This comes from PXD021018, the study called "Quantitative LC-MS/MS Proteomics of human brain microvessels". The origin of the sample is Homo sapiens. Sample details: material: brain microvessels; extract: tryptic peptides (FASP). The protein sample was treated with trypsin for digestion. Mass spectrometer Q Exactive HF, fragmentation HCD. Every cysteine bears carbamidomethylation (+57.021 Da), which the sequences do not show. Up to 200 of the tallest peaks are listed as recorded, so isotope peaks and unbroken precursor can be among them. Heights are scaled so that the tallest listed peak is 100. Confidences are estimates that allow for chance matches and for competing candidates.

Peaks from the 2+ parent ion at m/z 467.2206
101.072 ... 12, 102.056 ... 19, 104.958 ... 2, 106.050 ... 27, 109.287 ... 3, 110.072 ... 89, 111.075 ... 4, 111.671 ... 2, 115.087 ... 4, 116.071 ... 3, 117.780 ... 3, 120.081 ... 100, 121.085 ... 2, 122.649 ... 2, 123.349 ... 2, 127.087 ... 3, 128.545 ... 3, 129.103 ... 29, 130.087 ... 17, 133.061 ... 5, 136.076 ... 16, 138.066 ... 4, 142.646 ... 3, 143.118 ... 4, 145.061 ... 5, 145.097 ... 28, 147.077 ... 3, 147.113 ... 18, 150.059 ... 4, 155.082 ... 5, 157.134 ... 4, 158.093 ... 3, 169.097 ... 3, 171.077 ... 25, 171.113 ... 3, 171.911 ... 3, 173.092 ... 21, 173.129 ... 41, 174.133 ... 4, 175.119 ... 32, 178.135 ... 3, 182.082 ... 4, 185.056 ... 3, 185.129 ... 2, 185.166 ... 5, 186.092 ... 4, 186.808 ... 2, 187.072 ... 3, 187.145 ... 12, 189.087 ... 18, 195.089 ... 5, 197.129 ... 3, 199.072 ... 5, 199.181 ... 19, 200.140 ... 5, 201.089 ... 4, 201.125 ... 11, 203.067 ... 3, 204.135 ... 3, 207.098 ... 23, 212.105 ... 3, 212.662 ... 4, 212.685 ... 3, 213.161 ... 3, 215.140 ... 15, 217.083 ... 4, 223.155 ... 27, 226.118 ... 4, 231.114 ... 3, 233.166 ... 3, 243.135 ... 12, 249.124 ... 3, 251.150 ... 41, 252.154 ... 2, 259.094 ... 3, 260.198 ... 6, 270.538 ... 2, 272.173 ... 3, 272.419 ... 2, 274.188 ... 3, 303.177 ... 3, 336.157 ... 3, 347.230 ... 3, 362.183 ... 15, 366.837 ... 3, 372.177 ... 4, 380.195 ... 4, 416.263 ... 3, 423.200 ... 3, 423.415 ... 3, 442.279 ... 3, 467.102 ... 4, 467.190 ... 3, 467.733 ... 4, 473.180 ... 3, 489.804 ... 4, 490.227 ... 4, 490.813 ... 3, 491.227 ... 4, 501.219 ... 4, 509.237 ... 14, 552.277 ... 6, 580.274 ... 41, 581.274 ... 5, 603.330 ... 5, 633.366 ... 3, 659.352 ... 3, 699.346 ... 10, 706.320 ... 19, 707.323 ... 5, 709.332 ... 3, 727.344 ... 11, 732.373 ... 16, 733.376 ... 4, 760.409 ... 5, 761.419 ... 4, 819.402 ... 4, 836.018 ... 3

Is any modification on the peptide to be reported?
No, none to report.

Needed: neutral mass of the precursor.
932.427 Da; that is (m/z − 1.00728) times 2.

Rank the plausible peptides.
HLEEAFTS
P(correct): 99%

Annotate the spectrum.
immonium E (102.056), y1 (106.050), immonium H (110.072), immonium H isotope (111.075), immonium F (120.081), immonium F isotope (121.085), EA-CO internal (173.092), y2-H2O (189.087), EA internal (201.089), y2 (207.098), LE-CO internal (215.140), a2 (223.155), FT-H2O internal (231.114), LE internal (243.135), FT internal (249.124), b2 (251.150), b2 isotope (252.154), EE internal (259.094), y3-H2O (336.157), b3-H2O (362.183), LEE internal (372.177), b3 (380.195), b4 (509.237), a5 (552.277), b5 (580.274), b5 isotope (581.274), a6 (699.346), b6-H2O (709.332), b6 (727.344)

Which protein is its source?
Dolichyl-diphosphooligosaccharide--protein glycosyltransferase subunit STT3B (STT3B, Q8TCJ2), residues 755 to 762.